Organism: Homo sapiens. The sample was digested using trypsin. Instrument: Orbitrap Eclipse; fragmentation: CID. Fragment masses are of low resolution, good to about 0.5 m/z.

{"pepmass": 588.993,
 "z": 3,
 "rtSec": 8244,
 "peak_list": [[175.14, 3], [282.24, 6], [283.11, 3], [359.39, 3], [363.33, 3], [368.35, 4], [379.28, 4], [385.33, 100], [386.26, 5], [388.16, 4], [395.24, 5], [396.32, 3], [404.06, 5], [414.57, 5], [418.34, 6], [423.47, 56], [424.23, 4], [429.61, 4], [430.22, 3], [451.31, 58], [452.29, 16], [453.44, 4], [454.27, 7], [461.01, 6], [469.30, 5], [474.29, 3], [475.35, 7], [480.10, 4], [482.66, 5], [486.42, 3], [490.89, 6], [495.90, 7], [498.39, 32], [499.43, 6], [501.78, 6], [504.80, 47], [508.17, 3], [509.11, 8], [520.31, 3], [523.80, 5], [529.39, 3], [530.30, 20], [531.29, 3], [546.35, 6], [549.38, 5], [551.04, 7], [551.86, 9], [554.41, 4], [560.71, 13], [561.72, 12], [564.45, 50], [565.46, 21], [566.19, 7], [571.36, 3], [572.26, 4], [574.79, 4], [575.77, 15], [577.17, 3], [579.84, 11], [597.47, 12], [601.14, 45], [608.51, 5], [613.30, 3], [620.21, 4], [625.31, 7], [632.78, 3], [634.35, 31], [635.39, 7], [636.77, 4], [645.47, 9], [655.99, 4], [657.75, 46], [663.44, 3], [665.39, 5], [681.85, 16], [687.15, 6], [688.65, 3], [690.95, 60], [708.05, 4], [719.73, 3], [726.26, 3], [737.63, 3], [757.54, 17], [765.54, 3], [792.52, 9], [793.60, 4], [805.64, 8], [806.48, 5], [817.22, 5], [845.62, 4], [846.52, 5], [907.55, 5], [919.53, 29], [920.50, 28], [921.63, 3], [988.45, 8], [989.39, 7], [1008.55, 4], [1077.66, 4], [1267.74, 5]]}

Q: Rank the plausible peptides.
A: (+304.21)-LGIGM(+15.99)DTC(+57.02)VIPLR
Certainty: almost certain, 99%
Runners-up: -

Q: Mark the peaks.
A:
ion	m/z
y1	175.14
y6^2	379.28
y3	385.33
y3+i	386.26
b1	418.34
b6^2	454.27
b2	475.35
y4	498.39
y4+i	499.43
b7^2	504.80
y9-18^2	551.86
y9^2	560.71
b8-18^2	575.77
y5	597.47
b9^2	634.35
b4	645.47
b10-18^2	681.85
b10^2	690.95
y6	757.54
b5	792.52
b5+i	793.60
b6	907.55
b7	1008.55
b9	1267.74